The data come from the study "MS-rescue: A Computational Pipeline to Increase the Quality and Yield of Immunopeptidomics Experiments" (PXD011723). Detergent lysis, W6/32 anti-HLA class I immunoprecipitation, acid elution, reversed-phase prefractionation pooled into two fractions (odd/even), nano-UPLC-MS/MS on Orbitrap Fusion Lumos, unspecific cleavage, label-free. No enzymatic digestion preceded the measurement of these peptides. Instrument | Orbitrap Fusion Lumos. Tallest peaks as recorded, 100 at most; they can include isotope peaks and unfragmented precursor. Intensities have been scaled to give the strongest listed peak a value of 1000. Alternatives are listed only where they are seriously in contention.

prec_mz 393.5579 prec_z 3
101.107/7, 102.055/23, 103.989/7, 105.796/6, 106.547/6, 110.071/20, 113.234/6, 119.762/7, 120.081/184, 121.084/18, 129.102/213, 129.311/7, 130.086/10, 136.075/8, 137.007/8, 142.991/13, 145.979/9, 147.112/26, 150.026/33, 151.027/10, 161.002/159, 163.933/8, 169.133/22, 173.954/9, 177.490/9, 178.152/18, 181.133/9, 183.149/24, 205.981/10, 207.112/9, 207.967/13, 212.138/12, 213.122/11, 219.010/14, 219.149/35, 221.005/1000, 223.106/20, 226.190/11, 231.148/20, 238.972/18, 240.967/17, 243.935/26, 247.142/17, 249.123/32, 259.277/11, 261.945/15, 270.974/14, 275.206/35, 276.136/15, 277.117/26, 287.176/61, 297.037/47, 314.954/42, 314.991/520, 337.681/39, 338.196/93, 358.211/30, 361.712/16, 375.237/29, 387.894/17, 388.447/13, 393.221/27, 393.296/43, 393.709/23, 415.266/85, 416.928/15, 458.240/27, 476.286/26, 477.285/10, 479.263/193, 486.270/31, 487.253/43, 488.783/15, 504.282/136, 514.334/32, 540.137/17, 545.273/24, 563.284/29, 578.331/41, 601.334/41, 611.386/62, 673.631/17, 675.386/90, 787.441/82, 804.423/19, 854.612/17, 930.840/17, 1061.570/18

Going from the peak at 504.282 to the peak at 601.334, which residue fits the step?
For a gap of 97.052, the match is proline (P), with residue mass 97.053.

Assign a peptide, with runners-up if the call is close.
{"KVFEPVGM(ox)KK": "99%"}

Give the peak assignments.
101.107 is a1, 102.055 is imm(E), 120.081 is imm(F), 121.084 is imm(F) M+1, 129.102 is y1-H2O, 130.086 is y1-NH3, 147.112 is y1, 275.206 is y2, 338.196 is y6^2, 358.211 is b3-NH3, 375.237 is b3, 415.266 is y4-CH4SO, 476.286 is a4, 477.285 is a4 M+1, 479.263 is y4, 486.270 is b4-H2O, 487.253 is b4-NH3, 504.282 is b4, 514.334 is y5-CH4SO, 578.331 is y5, 601.334 is b5, 611.386 is y6-CH4SO, 675.386 is y6, 804.423 is y7

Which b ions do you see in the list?
b3, b4 and b5.